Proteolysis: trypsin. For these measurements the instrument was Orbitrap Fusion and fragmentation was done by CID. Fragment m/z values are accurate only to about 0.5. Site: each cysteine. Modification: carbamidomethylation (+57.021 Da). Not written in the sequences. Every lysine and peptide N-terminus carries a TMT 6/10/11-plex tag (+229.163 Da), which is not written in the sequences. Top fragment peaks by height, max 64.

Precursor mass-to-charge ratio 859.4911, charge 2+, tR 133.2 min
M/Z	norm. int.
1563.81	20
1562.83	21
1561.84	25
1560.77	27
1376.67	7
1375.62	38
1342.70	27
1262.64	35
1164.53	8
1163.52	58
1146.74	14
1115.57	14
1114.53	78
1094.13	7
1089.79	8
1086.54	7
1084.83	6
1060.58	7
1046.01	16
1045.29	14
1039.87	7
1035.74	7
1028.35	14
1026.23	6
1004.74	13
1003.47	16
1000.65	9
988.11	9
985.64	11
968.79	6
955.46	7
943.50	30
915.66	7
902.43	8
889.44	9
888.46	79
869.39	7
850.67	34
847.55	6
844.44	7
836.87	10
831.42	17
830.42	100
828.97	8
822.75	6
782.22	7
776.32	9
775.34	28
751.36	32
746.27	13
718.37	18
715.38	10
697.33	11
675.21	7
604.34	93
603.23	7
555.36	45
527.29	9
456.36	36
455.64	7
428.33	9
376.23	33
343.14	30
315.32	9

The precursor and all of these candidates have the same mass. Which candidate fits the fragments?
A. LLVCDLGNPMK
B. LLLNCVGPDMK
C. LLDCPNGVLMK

A. b and y ions matched to peaks: 18 for A, 8 for B and 7 for C.

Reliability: 99%
Fragment matches:
315.32 a1
343.14 b1
376.23 y1
428.33 a2
456.36 b2
527.29 a3
555.36 b3
604.34 y3
697.33 b4-H2O
715.38 b4
718.37 y4
775.34 y5
776.32 y5 M+1
830.42 b5
831.42 b5 M+1
850.67 precursor-H2O++
888.46 y6
889.44 y6 M+1
943.50 b6
1000.65 b7
1003.47 y7
1086.54 a8
1114.53 b8
1115.57 b8 M+1
1163.52 y8
1164.53 y8 M+1
1262.64 y9
1342.70 b10
1375.62 y10
1376.67 y10 M+1